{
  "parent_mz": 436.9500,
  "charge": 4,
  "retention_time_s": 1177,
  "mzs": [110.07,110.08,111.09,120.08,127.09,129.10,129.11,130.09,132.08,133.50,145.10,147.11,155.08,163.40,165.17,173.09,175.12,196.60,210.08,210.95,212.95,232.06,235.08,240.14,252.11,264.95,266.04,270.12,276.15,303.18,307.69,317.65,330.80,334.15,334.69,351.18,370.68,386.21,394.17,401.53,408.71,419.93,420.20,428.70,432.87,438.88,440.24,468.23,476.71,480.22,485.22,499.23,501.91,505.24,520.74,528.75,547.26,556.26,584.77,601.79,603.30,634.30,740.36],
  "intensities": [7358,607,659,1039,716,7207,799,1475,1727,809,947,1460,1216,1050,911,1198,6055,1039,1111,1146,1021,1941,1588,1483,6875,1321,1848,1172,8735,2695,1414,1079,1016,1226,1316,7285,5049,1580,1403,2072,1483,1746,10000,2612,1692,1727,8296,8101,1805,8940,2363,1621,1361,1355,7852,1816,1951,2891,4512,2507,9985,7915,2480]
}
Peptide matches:
* [Acetyl]-NHVSPGAANDHYHQR, probable, 90%
Monoisotopic mass: 1743.7826 Da
Explained intensity: 45%
Precursor neutral mass: 1743.771 Da
Residues whose order the peaks leave open: N1-S4, N9-D10
Fragment matches: y_4 (603.30), b_4 (480.22), y_3 (440.24), b_6 (634.30), y_8²⁺ (520.74), imm. H (110.07), y_1 (175.12), y_5²⁺ (370.68), y_10²⁺ (584.77), y_9²⁺ (556.26), y_2 (303.18), y_5 (740.36), y_7²⁺ (485.22), y_9-H2O²⁺ (547.26), y_7-NH3²⁺ (476.71), int(PG) (155.08), b_6²⁺ (317.65), int(PG-CO) (127.09)

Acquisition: The sample was sourced from Homo sapiens. Cleavage enzyme: trypsin. The technique used to fragment the peptides was HCD.